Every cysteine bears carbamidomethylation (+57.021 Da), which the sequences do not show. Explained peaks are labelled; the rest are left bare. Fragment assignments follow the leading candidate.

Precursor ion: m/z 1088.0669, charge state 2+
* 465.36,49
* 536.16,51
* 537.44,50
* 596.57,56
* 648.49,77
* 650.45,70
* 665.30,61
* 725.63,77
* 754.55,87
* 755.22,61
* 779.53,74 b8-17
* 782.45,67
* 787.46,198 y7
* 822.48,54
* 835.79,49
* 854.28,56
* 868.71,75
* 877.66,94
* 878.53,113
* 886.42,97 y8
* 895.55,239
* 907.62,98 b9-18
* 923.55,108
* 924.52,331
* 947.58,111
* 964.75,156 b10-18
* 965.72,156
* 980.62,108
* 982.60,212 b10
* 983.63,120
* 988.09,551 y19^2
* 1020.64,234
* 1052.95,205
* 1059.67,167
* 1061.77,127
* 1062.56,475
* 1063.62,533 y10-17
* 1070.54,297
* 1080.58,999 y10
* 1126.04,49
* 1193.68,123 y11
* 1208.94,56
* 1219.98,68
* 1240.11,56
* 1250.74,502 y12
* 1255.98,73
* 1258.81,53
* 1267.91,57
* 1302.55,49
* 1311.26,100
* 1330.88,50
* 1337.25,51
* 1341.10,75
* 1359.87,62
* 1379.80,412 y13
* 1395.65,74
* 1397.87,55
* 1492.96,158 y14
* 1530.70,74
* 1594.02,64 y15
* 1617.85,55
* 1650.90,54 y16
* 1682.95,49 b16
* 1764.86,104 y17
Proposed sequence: ISPINGTIEGLPPVYMFGGGR - 99%
PTMs: none; Precursor error: -0.1 ppm; Share of listed intensity explained: 47%; Bond coverage: 12 of 20; Protein: Esterase-like protein (NWMN_2251, A0A0H3KA53); Protein positions: 226-246; Observed mass: 2174.119 Da

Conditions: The biological source of the sample is Staphylococcus aureus subsp. aureus str. Newman. Experimental condition: strain: Newman; material: cells; medium: chemically defined medium without methionine; treatment: methionine addition after methionine deprivation; dose: 10 mM methionine. Digestion enzyme: trypsin. Fragment tolerance: 0.5 m/z.